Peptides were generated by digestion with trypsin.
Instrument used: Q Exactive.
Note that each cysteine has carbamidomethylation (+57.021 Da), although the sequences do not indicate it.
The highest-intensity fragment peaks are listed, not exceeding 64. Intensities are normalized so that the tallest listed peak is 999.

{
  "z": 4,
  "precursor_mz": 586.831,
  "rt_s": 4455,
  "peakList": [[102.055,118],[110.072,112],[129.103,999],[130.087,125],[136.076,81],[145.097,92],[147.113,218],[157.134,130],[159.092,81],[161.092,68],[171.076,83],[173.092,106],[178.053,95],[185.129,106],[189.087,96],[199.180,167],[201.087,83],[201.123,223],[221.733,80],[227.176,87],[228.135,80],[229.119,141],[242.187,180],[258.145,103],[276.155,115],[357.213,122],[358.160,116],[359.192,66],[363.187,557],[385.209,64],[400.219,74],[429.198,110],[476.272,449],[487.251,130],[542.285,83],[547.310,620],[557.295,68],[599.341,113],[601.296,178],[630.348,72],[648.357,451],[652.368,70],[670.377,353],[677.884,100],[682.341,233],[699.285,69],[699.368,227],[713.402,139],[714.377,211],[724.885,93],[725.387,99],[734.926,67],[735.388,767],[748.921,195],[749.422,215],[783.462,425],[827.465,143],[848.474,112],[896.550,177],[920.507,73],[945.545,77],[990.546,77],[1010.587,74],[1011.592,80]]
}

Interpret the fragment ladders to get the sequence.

Given a precursor m/z of 586.831 and a charge of 4+, the neutral mass equals 2343.295 Da.

y series, reading in from the C-terminus, initial value water plus a proton (19.018):
y1 147.113: +128.095 = K
y2 276.155: +129.042 = E
y3 363.187: +87.032 = S
y4 476.272: +113.085 = L/I
y5 547.310: +71.038 = A
y6 648.357: +101.047 = T
y7 735.388: +87.031 = S
y8 848.474: +113.086 = L/I
y10 990.546: +142.072 = perhaps A + A
The whole peptide (MH+) lies 1353.76 above the last y ion, matching a stretch of undetermined residues

b-ion series, N-terminus onward, starting at 1.007 (a proton):
b2 242.187: +241.180 = a gap consistent with K + L/I
b3 357.213: +115.026 = D
b5 599.341: +242.128 = a gap consistent with E + L/I, or K + N
b6 670.377: +71.036 = A
b7 783.462: +113.085 = L/I
b8 896.550: +113.088 = L/I
b9 1010.587: +114.037 = N

b 1010.587 plus y 990.546 differs from the neutral mass plus two protons by 344.18 = a stretch of undetermined residues

Reading, N- to C-terminus: [gap 241.180]D[gap 242.128]ALLN[gap 344.18][gap 142.072]LSTALSEK (unresolved stretches are given as masses). Each L may be isoleucine.

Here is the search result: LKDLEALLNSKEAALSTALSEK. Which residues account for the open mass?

Gap 241.180 -> LK (241.179)
Gap 242.128 -> LE (242.127)
Gap 344.18 -> SKE (344.170)
Gap 142.072 -> AA (142.074)
The whole peptide comes to 2343.290 Da, against 2343.295 measured.

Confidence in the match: 99%
What each peak is: 147.113: y1 +K; 276.155: y2 +E; 363.187: y3 +S; 476.272: y4 +L; 547.310: y5 +A; 648.357: y6 +T; 735.388: y7 +S; 848.474: y8 +L; 990.546: y10 +AA; 724.885: y14²⁺; 242.187: b2 +LK; 357.213: b3 +D; 599.341: b5 +LE; 670.377: b6 +A; 783.462: b7 +L; 896.550: b8 +L; 1010.587: b9 +N; 677.884: b12²⁺ +SKE; 713.402: b13²⁺ +A; 748.921: b14²⁺ +A; 129.103: y1-H2O; 130.087: y1-NH3; 258.145: y2-H2O; 173.092: y3-H2O²⁺; 630.348: y6-H2O; 359.192: y7-H2O²⁺; 652.368: b6-H2O; 157.134: internal-AL-CO; 161.092: internal-ST-CO; 171.076: internal-ST-H2O; 185.129: internal-AL; 189.087: internal-ST; 199.180: internal-LL-CO; 201.087: internal-EA; 201.123: internal-LS; 227.176: internal-LL; 228.135: internal-LN; 229.119: internal-DL; 358.160: internal-DLE; 385.209: internal-EAAL; 400.219: internal-KEAA; 429.198: internal-DLEA; 102.055: imm. E; 725.387: y14²⁺ isotope; 749.422: b14²⁺ isotope; 1011.592: b9 isotope